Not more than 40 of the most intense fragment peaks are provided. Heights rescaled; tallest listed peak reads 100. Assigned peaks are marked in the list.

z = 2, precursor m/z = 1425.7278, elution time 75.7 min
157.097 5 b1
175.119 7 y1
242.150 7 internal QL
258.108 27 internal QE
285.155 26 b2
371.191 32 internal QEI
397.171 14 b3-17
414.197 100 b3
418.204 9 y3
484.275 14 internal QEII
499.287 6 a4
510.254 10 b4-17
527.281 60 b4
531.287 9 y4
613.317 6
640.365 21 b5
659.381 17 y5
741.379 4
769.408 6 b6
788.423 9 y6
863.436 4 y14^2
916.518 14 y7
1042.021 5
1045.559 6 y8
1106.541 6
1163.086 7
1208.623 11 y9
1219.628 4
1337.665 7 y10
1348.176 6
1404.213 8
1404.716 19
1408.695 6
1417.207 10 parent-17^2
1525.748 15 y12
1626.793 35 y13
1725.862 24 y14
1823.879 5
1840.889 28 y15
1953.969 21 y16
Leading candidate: (carb)-IQEIIEQLDVTTSEYEKEKLNER - very strong, 99%
Chemical formula: C122H200N32O46; Precursor error: +4.1 ppm; Matched intensity: 88%; Backbone bonds with an ion: 20 of 22; Source protein: 60 kDa heat shock protein, mitochondrial (HSPD1, P10809); Observed mass: 2849.441 Da

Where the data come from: Source organism: Homo sapiens. The sample: clinical group: histologically normal; time: fetal; material: testis; extract: basic reversed-phase peptide fractionation; method: basic reversed-phase fractionation, LTQ Orbitrap Elite; fraction: 09. Enzymatic digestion was performed using trypsin. Dissociation method: HCD.